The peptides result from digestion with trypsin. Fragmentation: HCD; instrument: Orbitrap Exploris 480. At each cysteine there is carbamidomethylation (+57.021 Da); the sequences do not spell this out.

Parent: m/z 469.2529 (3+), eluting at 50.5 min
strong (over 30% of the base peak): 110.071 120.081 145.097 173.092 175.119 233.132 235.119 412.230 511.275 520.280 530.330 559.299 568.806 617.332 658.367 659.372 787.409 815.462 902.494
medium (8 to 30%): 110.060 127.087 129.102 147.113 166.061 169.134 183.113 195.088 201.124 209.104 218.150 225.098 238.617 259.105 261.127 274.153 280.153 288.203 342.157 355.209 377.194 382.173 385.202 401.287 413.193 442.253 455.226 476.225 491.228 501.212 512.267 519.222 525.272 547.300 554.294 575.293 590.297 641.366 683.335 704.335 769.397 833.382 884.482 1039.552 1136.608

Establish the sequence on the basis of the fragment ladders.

Precursor m/z 469.2529, charge 3+, neutral mass 1404.737 Da.

Stepping through the y ions from the C-terminus, beginning from water plus a proton (19.018):
y1 175.119: +156.101 = R
y2 288.203: +113.084 = L/I
y3 401.287: +113.084 = L/I
y4 530.330: +129.043 = E
y5 659.372: +129.042 = E
y ion 815.462: +156.090 = a mass that would fit R, or G + V
y ion 902.494: +87.032 = S
y ion 1039.552: +137.058 = H
y ion 1136.608: +97.056 = P
Gap from the last y ion to MH+: 269.14 = a gap (residues unknown)

Result: [269.14]PHS[156.090]EELLR, incomplete where a mass is shown. Read L as L or I.

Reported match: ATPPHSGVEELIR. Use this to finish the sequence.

- ATP: calculated 269.138, observed 269.14
- GV: calculated 156.090, observed 156.090
Its calculated mass is 1404.736 Da, and the precursor gives 1404.737.

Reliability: high, 99%
Identified fragments:
110.071 Imm-H
145.097 a2
173.092 b2
175.119 y1
225.098 internal HS
235.119 internal PH
288.203 y2
401.287 y3
476.225 internal PPHSG
511.275 y9-H2O^2
520.280 y9^2
530.330 y4
568.806 y10^2
575.293 internal PPHSGV
617.332 y11^2
641.366 y5-H2O
659.372 y5
815.462 y7
884.482 y8-H2O
902.494 y8
1039.552 y9
1136.608 y10
Another precursor seems to contribute: M[Oxidation]LSGGGVEVFGHAK [z=3] - y1 147.113, y2 218.150, b2 261.127, y3 355.209, y4 412.230, b6 519.222, y5 559.299, y6 658.367, y7 787.409